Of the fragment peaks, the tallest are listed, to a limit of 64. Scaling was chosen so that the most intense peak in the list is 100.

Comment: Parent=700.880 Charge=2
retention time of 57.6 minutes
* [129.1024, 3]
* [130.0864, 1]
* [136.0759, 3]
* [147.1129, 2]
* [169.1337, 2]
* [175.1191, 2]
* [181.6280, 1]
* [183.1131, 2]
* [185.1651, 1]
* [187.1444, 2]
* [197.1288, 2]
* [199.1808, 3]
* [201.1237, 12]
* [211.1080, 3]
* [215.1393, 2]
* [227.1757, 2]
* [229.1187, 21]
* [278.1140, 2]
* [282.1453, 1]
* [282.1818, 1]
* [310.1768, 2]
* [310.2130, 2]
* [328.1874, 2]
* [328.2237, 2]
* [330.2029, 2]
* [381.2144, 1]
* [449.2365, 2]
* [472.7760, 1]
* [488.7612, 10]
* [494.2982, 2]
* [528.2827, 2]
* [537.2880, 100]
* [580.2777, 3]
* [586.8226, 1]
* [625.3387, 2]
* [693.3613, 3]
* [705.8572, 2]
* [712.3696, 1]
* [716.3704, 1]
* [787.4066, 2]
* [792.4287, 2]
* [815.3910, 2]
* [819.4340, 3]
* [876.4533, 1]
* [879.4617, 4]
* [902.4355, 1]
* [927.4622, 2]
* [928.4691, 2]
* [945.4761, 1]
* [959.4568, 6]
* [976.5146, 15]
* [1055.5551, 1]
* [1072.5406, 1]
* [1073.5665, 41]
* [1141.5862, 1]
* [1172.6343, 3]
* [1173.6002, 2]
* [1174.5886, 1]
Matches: {"EVVPPSVIMSSQK": "99%"}
Share of listed intensity explained: 81%
Backbone bonds with an ion: 9 of 12
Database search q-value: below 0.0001
Protein's organism: Cricetulus griseus
Labelled peaks: 129.1024 y1-H2O | 130.0864 y1-NH3 | 147.1129 y1 | 169.1337 internal-VP-CO | 197.1288 internal-VP | 201.1237 a2 | 211.1080 b2-H2O | 229.1187 b2 | 282.1453 internal-PPS | 310.1768 b3-H2O | 328.1874 b3 | 381.2144 internal-VPPS | 449.2365 y4 | 488.7612 y9++ | 494.2982 internal-PPSVI | 528.2827 y10-H2O++ | 537.2880 y10++ | 580.2777 y5 | 586.8226 y11++ | 625.3387 internal-PPSVIM | 693.3613 y6 | 792.4287 y7 | 879.4617 y8 | 976.5146 y9 | 1055.5551 y10-H2O | 1073.5665 y10 | 1172.6343 y11
Probable co-eluting peptide: LLTIGDANGEIQR/2 at m/z 700.38, with 175.1191 y1 | 227.1757 b2 | 328.2237 b3 | 716.3704 y6 | 787.4066 y7 | 902.4355 y8 | 959.4568 y9 | 1072.5406 y10

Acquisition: Species: Cricetulus griseus. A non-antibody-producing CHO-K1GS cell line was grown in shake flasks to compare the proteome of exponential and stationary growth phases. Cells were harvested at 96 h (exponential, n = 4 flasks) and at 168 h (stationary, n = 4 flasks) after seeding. Cells treated briefly with cycloheximide, pelleted, RIPA lysis with sonication, semi-automated SP3 tryptic digestion; nano-LC C18 (50 cm PepMap) 140 min gradient, Orbitrap Eclipse positive-mode DDA with HCD, Orbitrap MS2. Recorded for this sample: strain: CHO-K1GS (non-antibody producing); material: cell pellet; medium: CD FortiCHO with 4 mM L-glutamine; treatment: cycloheximide before harvest; dose: 100 µg/ml for 5 min; time: 96 h (exponential phase). Proteolysis was carried out with trypsin. Acquisition details: instrument Orbitrap Eclipse, fragmentation HCD.